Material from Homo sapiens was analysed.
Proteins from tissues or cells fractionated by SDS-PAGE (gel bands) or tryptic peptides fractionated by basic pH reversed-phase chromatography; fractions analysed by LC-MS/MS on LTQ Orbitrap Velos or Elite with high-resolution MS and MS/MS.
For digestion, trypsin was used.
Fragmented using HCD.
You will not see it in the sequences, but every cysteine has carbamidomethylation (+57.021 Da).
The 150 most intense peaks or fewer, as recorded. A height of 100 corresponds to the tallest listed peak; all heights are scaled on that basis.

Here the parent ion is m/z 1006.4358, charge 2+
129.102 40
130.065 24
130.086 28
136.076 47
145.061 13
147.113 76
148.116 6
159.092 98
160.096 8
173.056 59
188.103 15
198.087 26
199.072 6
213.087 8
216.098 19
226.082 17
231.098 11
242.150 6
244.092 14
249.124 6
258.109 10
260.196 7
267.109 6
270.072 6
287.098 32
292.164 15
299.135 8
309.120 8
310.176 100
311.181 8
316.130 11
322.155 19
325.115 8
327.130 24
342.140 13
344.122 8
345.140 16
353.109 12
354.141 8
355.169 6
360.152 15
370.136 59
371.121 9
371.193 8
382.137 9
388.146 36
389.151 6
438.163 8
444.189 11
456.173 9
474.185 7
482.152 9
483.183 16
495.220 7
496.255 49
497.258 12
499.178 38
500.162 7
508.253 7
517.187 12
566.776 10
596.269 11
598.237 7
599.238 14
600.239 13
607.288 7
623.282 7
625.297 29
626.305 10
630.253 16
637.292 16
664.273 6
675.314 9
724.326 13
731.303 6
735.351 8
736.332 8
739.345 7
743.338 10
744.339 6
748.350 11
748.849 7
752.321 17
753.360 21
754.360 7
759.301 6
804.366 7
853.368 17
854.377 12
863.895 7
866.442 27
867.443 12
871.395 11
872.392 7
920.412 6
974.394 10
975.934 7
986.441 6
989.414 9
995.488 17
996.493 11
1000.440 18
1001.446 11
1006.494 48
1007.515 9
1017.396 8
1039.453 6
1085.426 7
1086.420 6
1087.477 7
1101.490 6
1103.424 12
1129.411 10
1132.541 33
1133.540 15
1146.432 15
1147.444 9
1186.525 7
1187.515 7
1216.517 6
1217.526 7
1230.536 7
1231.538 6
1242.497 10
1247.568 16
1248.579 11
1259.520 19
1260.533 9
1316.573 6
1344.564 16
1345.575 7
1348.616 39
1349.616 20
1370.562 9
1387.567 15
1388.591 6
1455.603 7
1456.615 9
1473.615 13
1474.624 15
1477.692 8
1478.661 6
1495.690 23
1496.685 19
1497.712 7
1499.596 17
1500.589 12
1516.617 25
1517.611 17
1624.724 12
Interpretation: [+43.0058]-ENTEFTDHELQEWYK
Probability correct: 99%
Not ruled out: none
Modifications: carbamylation on the N-terminus; Molecular formula: C89H122N22O32; Monoisotopic mass: 2010.8596 Da; Explained intensity: 70%; Backbone bonds with an ion: 14 of 14; Source protein: Hippocalcin-like protein 1 (HPCAL1, P37235); Stretches of unproven order: none
Ion assignments: 129.10 = y1-H2O; 130.09 = y1-NH3; 136.08 = immonium Y; 145.06 = a1; 147.11 = y1; 148.12 = y1 M+1; 159.09 = immonium W; 160.10 = immonium W M+1; 173.06 = b1; 188.10 = internal NT-CO; 198.09 = internal NT-H2O; 213.09 = internal TE-H2O; 216.10 = internal NT; 231.10 = internal TE; 242.15 = internal LQ; 249.12 = internal FT; 258.11 = internal QE; 267.11 = internal HE; 270.07 = b2-NH3; 287.10 = b2; 292.16 = y2-H2O; 310.18 = y2; 311.18 = y2 M+1; 316.13 = internal EW; 327.13 = internal NTE-H2O; 345.14 = internal NTE; 354.14 = internal TDH; 360.15 = a3; 370.14 = b3-H2O; 371.12 = b3-NH3; 371.19 = internal ELQ; 382.14 = internal DHE; 388.15 = b3; 389.15 = b3 M+1; 444.19 = internal QEW; 483.18 = internal TDHE; 495.22 = internal DHEL; 496.26 = y3; 497.26 = y3 M+1; 499.18 = b4-H2O; 500.16 = b4-NH3; 508.25 = internal HELQ; 517.19 = b4; 566.78 = y8²⁺; 607.29 = y4-H2O; 625.30 = y4; 626.31 = y4 M+1; 735.35 = y5-H2O; 736.33 = y5-NH3; 739.35 = y11-H2O²⁺; 748.35 = y11²⁺; 748.85 = y11²⁺ M+1; 753.36 = y5; 754.36 = y5 M+1; 866.44 = y6; 867.44 = y6 M+1; 920.41 = y14²⁺; 995.49 = y7; 996.49 = y7 M+1; 1017.40 = b8; 1129.41 = b9-NH3; 1132.54 = y8; 1133.54 = y8 M+1; 1146.43 = b9; 1147.44 = b9 M+1; 1230.54 = y9-NH3; 1231.54 = y9-NH3 M+1; 1242.50 = b10-NH3; 1247.57 = y9; 1248.58 = y9 M+1; 1259.52 = b10; 1260.53 = b10 M+1; 1348.62 = y10; 1349.62 = y10 M+1; 1370.56 = b11-NH3; 1387.57 = b11; 1478.66 = y11-NH3; 1495.69 = y11; 1496.69 = y11 M+1; 1499.60 = b12-NH3; 1500.59 = b12-NH3 M+1; 1516.62 = b12; 1517.61 = b12 M+1; 1624.72 = y12